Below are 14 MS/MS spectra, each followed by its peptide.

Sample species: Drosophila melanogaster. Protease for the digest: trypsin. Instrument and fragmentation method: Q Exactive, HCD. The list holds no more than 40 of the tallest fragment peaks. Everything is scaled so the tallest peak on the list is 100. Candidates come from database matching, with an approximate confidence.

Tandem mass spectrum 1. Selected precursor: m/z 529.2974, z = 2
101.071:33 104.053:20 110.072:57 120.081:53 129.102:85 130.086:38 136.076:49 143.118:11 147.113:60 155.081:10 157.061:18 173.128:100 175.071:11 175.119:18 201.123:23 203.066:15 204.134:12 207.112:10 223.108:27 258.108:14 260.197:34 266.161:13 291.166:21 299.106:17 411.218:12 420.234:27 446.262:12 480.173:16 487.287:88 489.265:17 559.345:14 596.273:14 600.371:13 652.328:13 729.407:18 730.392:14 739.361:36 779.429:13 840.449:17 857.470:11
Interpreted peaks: 147.113 [y1]; 291.166 [y3]; 487.287 [y5]; 600.371 [y6]; 729.407 [y7]; 857.470 [y8]; 201.123 [b2]; 129.102 [y1-H2O]; 130.086 [y1-NH3]; 840.449 [y8-NH3]; 420.234 [y8-H2O²⁺]; 173.128 [a2]; 101.071 [imm Q]
Match: SLQEIPVGSK
Chance of being right: 0.99
Competing matches: nothing close

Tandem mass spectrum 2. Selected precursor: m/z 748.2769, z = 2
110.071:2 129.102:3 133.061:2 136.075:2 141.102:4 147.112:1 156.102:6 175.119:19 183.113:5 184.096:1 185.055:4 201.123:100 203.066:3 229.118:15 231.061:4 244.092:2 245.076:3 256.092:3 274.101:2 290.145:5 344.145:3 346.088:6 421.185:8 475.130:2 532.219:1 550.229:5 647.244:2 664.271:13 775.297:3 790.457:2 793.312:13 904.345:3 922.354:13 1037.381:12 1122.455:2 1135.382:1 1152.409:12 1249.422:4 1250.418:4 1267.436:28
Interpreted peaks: 175.119 [y1]; 290.145 [y2]; 421.185 [y3]; 550.229 [y4]; 664.271 [y5]; 793.312 [y6]; 922.354 [y7]; 1037.381 [y8]; 1152.409 [y9]; 1267.436 [y10]; 229.118 [b2]; 344.145 [b3]; 532.219 [y4-H2O]; 647.244 [y5-NH3]; 775.297 [y6-H2O]; 904.345 [y7-H2O]; 1135.382 [y9-NH3]; 1249.422 [y10-H2O]; 1250.418 [y10-NH3]; 201.123 [a2]; 203.066 [internal DD-CO]; 231.061 [internal DD]; 244.092 [internal EN]; 245.076 [internal DE]; 346.088 [internal DDD]; 475.130 [internal DDDE]
Match: DIDDDEENEMDR
Chance of being right: 0.99
Competing matches: nothing close

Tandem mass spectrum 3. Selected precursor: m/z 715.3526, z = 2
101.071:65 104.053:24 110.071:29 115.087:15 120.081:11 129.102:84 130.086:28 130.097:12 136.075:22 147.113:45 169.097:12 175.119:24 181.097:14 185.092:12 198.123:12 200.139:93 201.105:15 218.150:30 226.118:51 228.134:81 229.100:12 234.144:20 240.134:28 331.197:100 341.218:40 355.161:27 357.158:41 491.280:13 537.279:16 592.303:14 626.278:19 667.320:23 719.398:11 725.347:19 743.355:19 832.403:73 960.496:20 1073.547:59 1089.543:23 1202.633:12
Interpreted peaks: 147.113 [y1]; 234.144 [y2]; 331.197 [y3]; 719.398 [y7]; 1073.547 [y11]; 537.279 [y11²⁺]; 229.100 [b2]; 357.158 [b3]; 129.102 [y1-H2O]; 130.086 [y1-NH3]; 592.303 [y12-H2O²⁺]; 201.105 [a2]; 240.134 [internal PAA]; 355.161 [internal PAAD]; 101.071 [imm Q]; 104.053 [imm M]
Match: MPQPAADSTTVPSK
Chance of being right: 0.90
Competing matches: nothing close

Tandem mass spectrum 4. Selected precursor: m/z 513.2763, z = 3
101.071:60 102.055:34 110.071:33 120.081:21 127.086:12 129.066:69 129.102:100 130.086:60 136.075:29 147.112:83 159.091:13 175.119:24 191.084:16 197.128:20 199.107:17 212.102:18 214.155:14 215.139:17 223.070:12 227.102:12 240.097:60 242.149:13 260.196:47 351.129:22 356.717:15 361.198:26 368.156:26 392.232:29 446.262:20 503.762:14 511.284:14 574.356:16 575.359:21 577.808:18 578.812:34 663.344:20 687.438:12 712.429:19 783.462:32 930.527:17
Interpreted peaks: 147.112 [y1]; 260.196 [y2]; 575.359 [y5]; 712.429 [y6]; 356.717 [y6²⁺]; 783.462 [y7]; 392.232 [y7²⁺]; 129.102 [y1-H2O]; 130.086 [y1-NH3]; 240.097 [b2-H2O]; 368.156 [b3-H2O]; 102.055 [a1]; 214.155 [internal QL-CO]; 242.149 [internal QL]; 101.071 [imm Q]; 110.071 [imm H]
Match: EQQLQQAHAMLLK
Chance of being right: 0.90
Competing matches: nothing close

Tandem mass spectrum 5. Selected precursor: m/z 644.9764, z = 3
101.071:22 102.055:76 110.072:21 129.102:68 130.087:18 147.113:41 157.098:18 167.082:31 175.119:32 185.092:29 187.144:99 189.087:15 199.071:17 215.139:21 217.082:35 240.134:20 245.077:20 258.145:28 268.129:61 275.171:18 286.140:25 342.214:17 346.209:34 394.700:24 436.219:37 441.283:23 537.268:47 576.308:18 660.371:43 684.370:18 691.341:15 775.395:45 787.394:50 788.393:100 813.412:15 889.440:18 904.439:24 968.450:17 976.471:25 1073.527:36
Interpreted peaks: 147.113 [y1]; 275.171 [y2]; 346.209 [y3]; 660.371 [y7]; 775.395 [y8]; 904.439 [y9]; 342.214 [b3]; 441.283 [b4]; 684.370 [b6]; 813.412 [b7]; 129.102 [y1-H2O]; 130.087 [y1-NH3]; 258.145 [y2-NH3]; 101.071 [imm Q]; 102.055 [imm E]
Match: KNVVNEESEEDGGSLAQK
Chance of being right: 0.99
Competing matches: nothing close

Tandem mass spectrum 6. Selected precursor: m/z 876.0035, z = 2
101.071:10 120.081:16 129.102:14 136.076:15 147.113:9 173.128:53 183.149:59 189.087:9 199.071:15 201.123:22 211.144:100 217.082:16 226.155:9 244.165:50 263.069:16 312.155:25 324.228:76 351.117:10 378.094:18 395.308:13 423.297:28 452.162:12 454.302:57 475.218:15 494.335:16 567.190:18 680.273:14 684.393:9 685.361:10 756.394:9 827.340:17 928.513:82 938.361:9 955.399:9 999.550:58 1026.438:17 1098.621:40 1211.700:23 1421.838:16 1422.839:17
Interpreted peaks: 147.113 [y1]; 244.165 [y2]; 454.302 [y4]; 684.393 [y6]; 928.513 [y8]; 999.550 [y9]; 1098.621 [y10]; 1211.700 [y11]; 1421.838 [y13]; 217.082 [b2]; 129.102 [y1-H2O]; 226.155 [y2-H2O]; 199.071 [b2-H2O]; 312.155 [b3-H2O]; 189.087 [a2]; 183.149 [internal IP-CO]; 211.144 [internal IP]; 324.228 [internal IPL]; 423.297 [internal PLLV]; 475.218 [internal PFTE]; 494.335 [internal PLLVA]; 120.081 [imm F]; 1422.839 [y13 isotope]
Match: DTIPLLVAPFTEPLPK
Chance of being right: 0.99
Competing matches: nothing close

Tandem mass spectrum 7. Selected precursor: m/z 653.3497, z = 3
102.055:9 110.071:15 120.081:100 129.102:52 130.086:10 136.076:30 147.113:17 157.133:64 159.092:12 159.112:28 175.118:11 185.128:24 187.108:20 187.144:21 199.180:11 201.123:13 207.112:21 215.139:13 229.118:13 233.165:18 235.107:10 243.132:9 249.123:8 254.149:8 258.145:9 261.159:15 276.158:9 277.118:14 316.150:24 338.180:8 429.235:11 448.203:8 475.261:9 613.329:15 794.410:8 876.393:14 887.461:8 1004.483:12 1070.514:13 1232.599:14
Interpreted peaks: 147.113 [y1]; 276.158 [y2]; 448.203 [y4]; 876.393 [y8]; 1004.483 [y9]; 1232.599 [y11]; 794.410 [y14²⁺]; 887.461 [y16²⁺]; 185.128 [b2]; 129.102 [y1-H2O]; 130.086 [y1-NH3]; 258.145 [y2-H2O]; 254.149 [b3-H2O]; 157.133 [a2]; 316.150 [internal SVE]; 429.235 [internal LSVE]; 102.055 [imm E]
Match: ALSVELIDIKDALEGDEK
Chance of being right: 0.90
Competing matches: nothing close

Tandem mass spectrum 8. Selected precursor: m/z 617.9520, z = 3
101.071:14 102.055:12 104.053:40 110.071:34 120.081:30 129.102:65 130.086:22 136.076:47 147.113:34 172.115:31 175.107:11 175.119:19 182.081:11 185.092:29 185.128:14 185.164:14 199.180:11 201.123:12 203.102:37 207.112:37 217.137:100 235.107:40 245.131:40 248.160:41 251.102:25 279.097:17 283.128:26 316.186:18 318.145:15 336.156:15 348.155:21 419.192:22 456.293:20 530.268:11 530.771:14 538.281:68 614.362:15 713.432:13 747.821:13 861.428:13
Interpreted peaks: 147.113 [y1]; 248.160 [y2]; 747.821 [y13²⁺]; 245.131 [b2]; 129.102 [y1-H2O]; 130.086 [y1-NH3]; 217.137 [a2]; 318.145 [internal AYT-H2O]; 336.156 [internal AYT]; 102.055 [imm E]; 104.053 [imm M]; 110.071 [imm H]; 136.076 [imm Y]
Match: MLIAETDHNAYTEDTK
Chance of being right: 0.90
Competing matches: nothing close

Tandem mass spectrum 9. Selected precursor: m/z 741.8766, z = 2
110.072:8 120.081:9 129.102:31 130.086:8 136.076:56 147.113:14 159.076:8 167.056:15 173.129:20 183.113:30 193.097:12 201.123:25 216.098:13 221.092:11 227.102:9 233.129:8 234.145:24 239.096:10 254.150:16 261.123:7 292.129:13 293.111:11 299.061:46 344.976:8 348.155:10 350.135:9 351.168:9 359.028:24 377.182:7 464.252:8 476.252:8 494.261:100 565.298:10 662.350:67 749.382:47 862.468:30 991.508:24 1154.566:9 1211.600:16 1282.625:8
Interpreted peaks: 147.113 [y1]; 234.145 [y2]; 494.261 [y4]; 565.298 [y5]; 662.350 [y6]; 749.382 [y7]; 862.468 [y8]; 991.508 [y9]; 1154.566 [y10]; 1211.600 [y11]; 1282.625 [y12]; 201.123 [b2]; 129.102 [y1-H2O]; 130.086 [y1-NH3]; 476.252 [y4-H2O]; 183.113 [b2-H2O]; 254.150 [b3-H2O]; 173.129 [a2]; 159.076 [internal SA]; 193.097 [internal GY-CO]; 216.098 [internal SAG]; 221.092 [internal GY]; 233.129 [internal PY-CO]; 261.123 [internal PY]; 292.129 [internal AGY]; 293.111 [internal YE]; 348.155 [internal PYS]; 350.135 [internal GYE]; 136.076 [imm Y]
Match: LSAGYELSPAPYSK
Chance of being right: 0.99
Competing matches: nothing close

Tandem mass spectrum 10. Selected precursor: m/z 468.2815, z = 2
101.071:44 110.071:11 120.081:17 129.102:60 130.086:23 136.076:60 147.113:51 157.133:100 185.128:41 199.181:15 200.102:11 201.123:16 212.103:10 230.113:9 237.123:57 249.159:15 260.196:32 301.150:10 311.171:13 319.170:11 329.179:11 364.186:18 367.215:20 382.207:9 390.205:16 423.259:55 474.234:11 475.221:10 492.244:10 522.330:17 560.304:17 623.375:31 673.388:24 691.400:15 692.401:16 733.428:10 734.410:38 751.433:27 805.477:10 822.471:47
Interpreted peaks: 147.113 [y1]; 260.196 [y2]; 423.259 [y3]; 522.330 [y4]; 623.375 [y5]; 751.433 [y6]; 822.471 [y7]; 185.128 [b2]; 129.102 [y1-H2O]; 130.086 [y1-NH3]; 733.428 [y6-H2O]; 734.410 [y6-NH3]; 367.215 [y6-H2O²⁺]; 157.133 [a2]; 200.102 [internal AQ]; 201.123 [internal TV]; 212.103 [internal QT-H2O]; 230.113 [internal QT]; 301.150 [internal AQT]; 311.171 [internal QTV-H2O]; 329.179 [internal QTV]; 364.186 [internal TVY]; 492.244 [internal QTVY]; 101.071 [imm Q]; 136.076 [imm Y]
Match: LAQTVYLK
Chance of being right: 0.99
Competing matches: nothing close

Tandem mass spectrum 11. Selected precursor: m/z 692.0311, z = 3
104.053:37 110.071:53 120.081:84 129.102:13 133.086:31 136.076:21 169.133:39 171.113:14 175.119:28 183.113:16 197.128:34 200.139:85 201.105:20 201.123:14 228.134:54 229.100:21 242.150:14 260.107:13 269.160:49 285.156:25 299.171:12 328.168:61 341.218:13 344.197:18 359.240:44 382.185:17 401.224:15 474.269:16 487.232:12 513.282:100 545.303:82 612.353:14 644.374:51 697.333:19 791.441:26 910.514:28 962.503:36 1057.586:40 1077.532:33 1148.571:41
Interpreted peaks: 175.119 [y1]; 359.240 [y3]; 474.269 [y4]; 545.303 [y5]; 644.374 [y6]; 791.441 [y7]; 962.503 [y9]; 1077.532 [y10]; 1148.571 [y11]; 228.134 [b2]; 285.156 [b3]; 487.232 [b5]; 697.333 [b8-NH3]; 200.139 [a2]; 171.113 [internal IG]; 242.150 [internal AVA]; 260.107 [internal GMA]; 299.171 [internal AVAG]; 341.218 [internal VAGL]; 104.053 [imm M]; 120.081 [imm F]
Match: NIGMAVAGLVADGNFVADIAR
Chance of being right: 0.99
Competing matches: nothing close

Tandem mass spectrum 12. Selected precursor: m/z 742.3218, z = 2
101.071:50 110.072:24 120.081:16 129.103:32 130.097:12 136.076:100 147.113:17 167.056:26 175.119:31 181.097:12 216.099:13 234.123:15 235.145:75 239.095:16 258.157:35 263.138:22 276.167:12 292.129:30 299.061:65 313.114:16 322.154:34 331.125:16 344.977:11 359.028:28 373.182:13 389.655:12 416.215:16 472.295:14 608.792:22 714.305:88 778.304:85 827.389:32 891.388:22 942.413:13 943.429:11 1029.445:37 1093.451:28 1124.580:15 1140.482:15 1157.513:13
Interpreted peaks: 175.119 [y1]; 322.154 [y2]; 778.304 [y6]; 389.655 [y6²⁺]; 891.388 [y7]; 1093.451 [y9]; 263.138 [b2]; 258.157 [y2-CH4SO]; 373.182 [y3-CH4SO]; 714.305 [y6-CH4SO]; 827.389 [y7-CH4SO]; 942.413 [y8-CH4SO]; 1157.513 [y10-CH4SO]; 1029.445 [b9-H2O]; 235.145 [a2]; 216.099 [internal QS]; 292.129 [internal YQ]; 313.114 [internal QSD-H2O]; 331.125 [internal QSD]; 101.071 [imm Q]; 136.076 [imm Y]
Match: VYQSDLPEDDM(ox)R
Chance of being right: 0.99
Competing matches: nothing close

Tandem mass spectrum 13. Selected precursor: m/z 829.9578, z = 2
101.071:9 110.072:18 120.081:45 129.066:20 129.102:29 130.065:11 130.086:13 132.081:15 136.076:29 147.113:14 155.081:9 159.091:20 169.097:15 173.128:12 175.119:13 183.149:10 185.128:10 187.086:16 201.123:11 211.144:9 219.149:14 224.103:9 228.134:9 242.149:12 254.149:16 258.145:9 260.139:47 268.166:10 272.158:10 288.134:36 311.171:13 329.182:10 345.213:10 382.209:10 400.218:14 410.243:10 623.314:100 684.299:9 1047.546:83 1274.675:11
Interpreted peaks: 175.119 [y1]; 623.314 [y5]; 1047.546 [y9]; 1274.675 [y12]; 185.128 [b2]; 272.158 [b3]; 254.149 [b3-H2O]; 228.134 [internal GAV]; 242.149 [internal LGA]; 258.145 [internal SLG]; 268.166 [internal AVP]; 329.182 [internal ASLG]; 136.076 [imm Y]
Match: IASLGAVPLVDPSYTR
Chance of being right: 0.90
Competing matches: nothing close

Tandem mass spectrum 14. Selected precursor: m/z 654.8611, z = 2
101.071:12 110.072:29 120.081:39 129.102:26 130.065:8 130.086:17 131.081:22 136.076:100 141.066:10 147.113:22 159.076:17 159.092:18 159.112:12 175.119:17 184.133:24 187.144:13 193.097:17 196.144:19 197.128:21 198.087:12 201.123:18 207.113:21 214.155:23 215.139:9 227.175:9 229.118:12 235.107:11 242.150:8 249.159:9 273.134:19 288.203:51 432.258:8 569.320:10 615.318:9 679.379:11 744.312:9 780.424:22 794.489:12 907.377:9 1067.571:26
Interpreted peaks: 175.119 [y1]; 288.203 [y2]; 679.379 [y5]; 780.424 [y6]; 1067.571 [y9]; 242.150 [b2]; 101.071 [a1]; 214.155 [a2]; 136.076 [imm Y]
Match: QLSSLTYLDLR
Chance of being right: 0.99
Competing matches: nothing close